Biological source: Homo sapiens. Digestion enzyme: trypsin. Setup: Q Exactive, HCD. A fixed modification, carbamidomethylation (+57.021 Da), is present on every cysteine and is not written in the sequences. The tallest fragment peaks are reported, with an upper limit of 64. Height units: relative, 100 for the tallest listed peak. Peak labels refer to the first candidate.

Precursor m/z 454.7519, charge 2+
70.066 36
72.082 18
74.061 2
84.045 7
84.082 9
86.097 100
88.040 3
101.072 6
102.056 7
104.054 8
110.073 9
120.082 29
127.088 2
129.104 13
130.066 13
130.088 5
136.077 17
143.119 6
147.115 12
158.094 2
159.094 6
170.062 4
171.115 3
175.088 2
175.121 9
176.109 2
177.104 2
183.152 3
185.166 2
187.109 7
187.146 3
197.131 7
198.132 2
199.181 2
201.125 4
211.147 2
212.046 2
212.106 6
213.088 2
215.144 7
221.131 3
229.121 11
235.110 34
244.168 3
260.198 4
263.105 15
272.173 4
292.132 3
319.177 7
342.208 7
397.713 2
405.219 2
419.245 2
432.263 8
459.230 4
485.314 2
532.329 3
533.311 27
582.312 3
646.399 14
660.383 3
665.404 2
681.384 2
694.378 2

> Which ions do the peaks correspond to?
175.12 (y1 +R); 319.18 (y3 +GS); 432.26 (y4 +I); 533.31 (y5 +T); 646.40 (y6 +I); 263.11 (b2 +DF); 158.09 (y1-NH3); 459.23 (b4-H2O); 88.04 (a1); 235.11 (a2); 143.12 (int. IG-CO); 171.12 (int. IG); 187.15 (int. IT-CO); 197.13 (int. IT-H2O); 215.14 (int. IT); 74.06 (imm(T)); 86.10 (imm(L/I)); 120.08 (imm(F)); 198.13 (int. IT-H2O M+1)

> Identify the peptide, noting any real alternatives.
DFITIGSR (confident, 98%)

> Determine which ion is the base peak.
The peak at m/z 86.097 belongs to imm(L/I), i.e. the immonium ion of leucine or isoleucine.

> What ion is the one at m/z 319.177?
m/z 319.177 is due to y3, that is, the last 3 residues (GSR), charge 1+.

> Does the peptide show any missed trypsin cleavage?
None were missed.